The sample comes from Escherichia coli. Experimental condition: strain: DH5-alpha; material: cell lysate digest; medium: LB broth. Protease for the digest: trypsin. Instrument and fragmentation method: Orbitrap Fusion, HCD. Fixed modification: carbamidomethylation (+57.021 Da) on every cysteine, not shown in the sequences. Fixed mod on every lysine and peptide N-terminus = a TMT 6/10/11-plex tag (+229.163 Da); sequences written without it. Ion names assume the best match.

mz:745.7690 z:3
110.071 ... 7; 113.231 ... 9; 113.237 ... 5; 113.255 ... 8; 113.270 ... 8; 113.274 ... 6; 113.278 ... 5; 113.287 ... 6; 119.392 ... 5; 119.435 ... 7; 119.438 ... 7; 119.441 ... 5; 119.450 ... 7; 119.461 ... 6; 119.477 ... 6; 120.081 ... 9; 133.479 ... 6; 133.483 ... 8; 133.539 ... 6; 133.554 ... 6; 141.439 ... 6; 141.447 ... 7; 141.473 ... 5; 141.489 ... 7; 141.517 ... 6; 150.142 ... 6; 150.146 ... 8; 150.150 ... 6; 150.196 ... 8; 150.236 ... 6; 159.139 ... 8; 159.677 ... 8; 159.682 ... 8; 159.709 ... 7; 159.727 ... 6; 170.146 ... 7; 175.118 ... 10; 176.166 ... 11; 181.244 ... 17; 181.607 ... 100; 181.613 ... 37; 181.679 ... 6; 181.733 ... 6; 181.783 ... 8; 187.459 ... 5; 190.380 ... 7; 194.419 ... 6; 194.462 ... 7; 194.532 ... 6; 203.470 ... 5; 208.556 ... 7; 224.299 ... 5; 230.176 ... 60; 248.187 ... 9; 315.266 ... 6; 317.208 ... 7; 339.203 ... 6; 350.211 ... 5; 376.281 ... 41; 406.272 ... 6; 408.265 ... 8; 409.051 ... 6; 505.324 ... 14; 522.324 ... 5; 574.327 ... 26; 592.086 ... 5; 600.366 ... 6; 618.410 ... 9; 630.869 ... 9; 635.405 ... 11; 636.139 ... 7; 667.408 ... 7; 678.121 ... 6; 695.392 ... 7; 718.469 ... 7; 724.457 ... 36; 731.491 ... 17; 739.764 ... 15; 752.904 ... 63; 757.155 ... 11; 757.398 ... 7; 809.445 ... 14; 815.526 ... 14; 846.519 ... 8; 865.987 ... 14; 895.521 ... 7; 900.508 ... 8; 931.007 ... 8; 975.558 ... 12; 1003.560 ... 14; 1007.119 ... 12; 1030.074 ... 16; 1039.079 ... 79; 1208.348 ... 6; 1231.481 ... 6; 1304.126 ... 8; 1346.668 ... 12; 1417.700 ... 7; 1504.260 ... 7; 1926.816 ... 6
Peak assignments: y1 +K (376.28), y2 +E (505.32), y3 +L (618.41), y4 +L (731.49), y5 +D (846.52), y6 +E (975.56), y11++ (895.52), b1 +S (317.21), b6++ (574.33), b7++ +L (630.87), b8++ +E (695.39), b9++ +D (752.90), b10++ +L (809.45), b11++ +L (865.99), parent-H2O+++ (739.76)
Suggested sequence: SETKNELEDLLEK
How sure: 0.99
PTMs: only the fixed ones
Molecular formula: C89[13C]12H170N19[15N]3O33
Matched intensity: 23%
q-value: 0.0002
Taxon: Escherichia coli
Neutral mass: 2234.285 Da
Order not fixed by the main ion series: T3-E6